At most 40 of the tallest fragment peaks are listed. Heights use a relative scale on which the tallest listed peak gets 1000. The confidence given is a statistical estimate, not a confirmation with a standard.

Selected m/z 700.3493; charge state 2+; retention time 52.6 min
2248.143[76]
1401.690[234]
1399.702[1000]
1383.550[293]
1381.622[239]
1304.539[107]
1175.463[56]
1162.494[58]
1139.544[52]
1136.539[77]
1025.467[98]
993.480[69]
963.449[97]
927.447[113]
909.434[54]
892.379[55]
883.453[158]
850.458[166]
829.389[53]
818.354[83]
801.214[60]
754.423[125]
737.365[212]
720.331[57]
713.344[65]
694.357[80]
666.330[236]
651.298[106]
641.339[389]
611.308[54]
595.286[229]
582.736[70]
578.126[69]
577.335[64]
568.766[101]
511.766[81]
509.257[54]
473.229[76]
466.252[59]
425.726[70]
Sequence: AAGGM[+15.9949]LELPAPSNR (90%)
Modified residues: oxidation on M5 | Chemical formula: C58H98N18O20S | Theoretical neutral mass: 1398.6925 Da | Share of listed intensity explained: 34% | Bonds covered: 4 of 13 | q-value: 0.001 | Neutral mass: 1398.684 Da
Matched peaks: y(6) at 641.339; y(7) at 754.423; y(8) at 883.453; b(10)-H2O at 909.434; b(10) at 927.447; p at 1399.702

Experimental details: This one is from Homo sapiens. Recorded for this sample: material: esophageal biopsy. Peptides were generated by digestion with trypsin. Recorded on timsTOF Pro 2.